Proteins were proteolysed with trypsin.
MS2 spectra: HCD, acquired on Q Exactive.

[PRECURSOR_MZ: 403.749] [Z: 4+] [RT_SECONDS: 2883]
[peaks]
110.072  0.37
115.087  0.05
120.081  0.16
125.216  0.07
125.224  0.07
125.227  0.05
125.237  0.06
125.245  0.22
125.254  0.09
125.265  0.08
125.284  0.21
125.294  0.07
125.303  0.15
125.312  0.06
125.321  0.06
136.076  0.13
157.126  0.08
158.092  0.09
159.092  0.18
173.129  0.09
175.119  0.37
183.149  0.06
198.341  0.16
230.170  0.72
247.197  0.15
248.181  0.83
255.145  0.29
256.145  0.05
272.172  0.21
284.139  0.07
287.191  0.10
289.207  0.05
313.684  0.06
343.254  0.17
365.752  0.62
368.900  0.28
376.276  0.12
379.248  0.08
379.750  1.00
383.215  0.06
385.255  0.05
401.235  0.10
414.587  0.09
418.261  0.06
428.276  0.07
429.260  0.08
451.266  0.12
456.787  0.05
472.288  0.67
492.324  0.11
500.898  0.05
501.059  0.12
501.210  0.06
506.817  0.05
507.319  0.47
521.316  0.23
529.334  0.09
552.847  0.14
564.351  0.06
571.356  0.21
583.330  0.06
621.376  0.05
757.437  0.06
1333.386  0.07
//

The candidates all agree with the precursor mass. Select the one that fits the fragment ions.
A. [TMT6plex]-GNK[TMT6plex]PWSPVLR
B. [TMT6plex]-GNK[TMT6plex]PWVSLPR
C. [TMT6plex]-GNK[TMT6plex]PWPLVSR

B, peptide [TMT6plex]-GNK[TMT6plex]PWVSLPR.

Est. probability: 0.99
Peak assignments:
175.12  y1
272.17  y2
385.26  y3
472.29  y4
571.36  y5
757.44  y6
287.19  b1
401.24  b2
379.75  b3++
428.28  b4++
521.32  b5++
158.09  y1-NH3
255.15  y2-NH3
159.09  W immonium
230.17  cleaved tag